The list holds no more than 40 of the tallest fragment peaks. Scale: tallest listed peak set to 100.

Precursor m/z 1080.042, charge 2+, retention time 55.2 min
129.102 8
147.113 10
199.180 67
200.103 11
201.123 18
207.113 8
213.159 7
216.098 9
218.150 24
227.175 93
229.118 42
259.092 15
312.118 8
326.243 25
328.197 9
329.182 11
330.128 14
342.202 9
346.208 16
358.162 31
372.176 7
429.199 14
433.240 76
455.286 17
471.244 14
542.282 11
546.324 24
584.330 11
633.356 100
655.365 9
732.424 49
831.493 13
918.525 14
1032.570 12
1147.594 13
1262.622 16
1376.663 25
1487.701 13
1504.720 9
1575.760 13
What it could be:
- LIVEEAQNDDNSVVSLSQAK (confidence 0.99)
Modified residues: none | Monoisotopic mass: 2158.0754 Da | Bonds covered: 18 of 19
Assignments: 633.36 y6 | 227.18 b2 | 433.24 y4 | 199.18 a2 | 732.42 y7 | 229.12 internal VE | 358.16 internal VEE | 326.24 b3 | 1376.66 y13 | 546.32 y5 | 218.15 y2 | 201.12 y2-NH3 | 455.29 b4 | 346.21 y3 | 1262.62 y12 | 259.09 internal EE | 429.20 internal VEEA | 471.24 internal IVEE | 918.53 y9 | 330.13 internal EEA | 1575.76 y15 | 1147.59 y11 | 831.49 y8 | 1487.70 y14-NH3 | 1032.57 y10 | 329.18 y3-NH3 | 584.33 b5 | 200.10 internal AQ | 147.11 y1 | 216.10 internal SQ | 328.20 y3-H2O | 342.20 internal IVE | 1504.72 y14 | 655.37 b6 | 129.10 y1-H2O | 312.12 internal EEA-H2O | 213.16 internal IV

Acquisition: The specimen is from Drosophila melanogaster. The enzyme used for digestion was trypsin. Tandem mass spectra were obtained on Q Exactive by means of HCD fragmentation.